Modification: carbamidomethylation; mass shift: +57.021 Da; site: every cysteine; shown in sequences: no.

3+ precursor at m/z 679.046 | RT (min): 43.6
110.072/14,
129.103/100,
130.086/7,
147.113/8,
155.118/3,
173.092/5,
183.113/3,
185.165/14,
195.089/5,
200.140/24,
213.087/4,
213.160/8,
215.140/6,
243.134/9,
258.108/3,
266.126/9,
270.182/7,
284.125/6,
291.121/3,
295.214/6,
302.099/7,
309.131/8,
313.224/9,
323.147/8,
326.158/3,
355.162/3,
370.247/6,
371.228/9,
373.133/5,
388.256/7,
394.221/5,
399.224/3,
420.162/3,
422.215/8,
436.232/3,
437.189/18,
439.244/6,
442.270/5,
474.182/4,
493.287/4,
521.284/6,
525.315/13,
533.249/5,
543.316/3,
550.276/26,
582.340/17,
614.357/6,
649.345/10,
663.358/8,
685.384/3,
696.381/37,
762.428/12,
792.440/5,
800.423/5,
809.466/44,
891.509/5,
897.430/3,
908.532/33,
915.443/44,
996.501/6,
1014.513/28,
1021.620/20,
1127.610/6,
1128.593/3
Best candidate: AKIETAADDVLVINGHQIK
Estimated probability: 99%
PTMs: none
Labelled peaks: 110.072 is imm. H, 129.103 is y1-H2O, 130.086 is y1-NH3, 147.113 is y1, 173.092 is internal-TA, 183.113 is b2-NH3, 185.165 is internal-VL-CO, 195.089 is internal-GH, 200.140 is b2, 213.160 is internal-VL, 215.140 is internal-IE-CO, 243.134 is internal-IE, 258.108 is internal-AAD, 266.126 is internal-HQ, 295.214 is b3-H2O, 302.099 is internal-ADD, 309.131 is internal-NGH, 313.224 is b3, 323.147 is internal-GHQ, 370.247 is y3-H2O, 371.228 is y3-NH3, 388.256 is y3, 422.215 is internal-INGH, 436.232 is internal-GHQI, 437.189 is internal-NGHQ, 442.270 is b4, 525.315 is y4, 543.316 is b5, 582.340 is y5, 614.357 is b6, 685.384 is b7, 696.381 is y6, 792.440 is y7-NH3, 800.423 is b8, 809.466 is y7, 891.509 is y8-NH3, 897.430 is b9-H2O, 908.532 is y8, 915.443 is b9, 996.501 is b10-H2O, 1014.513 is b10, 1021.620 is y9, 1127.610 is b11

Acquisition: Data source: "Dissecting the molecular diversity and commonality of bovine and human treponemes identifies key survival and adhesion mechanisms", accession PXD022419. Conditions of this sample: material: cell pellet. Digestion enzyme: trypsin. The spectra were recorded on Q Exactive.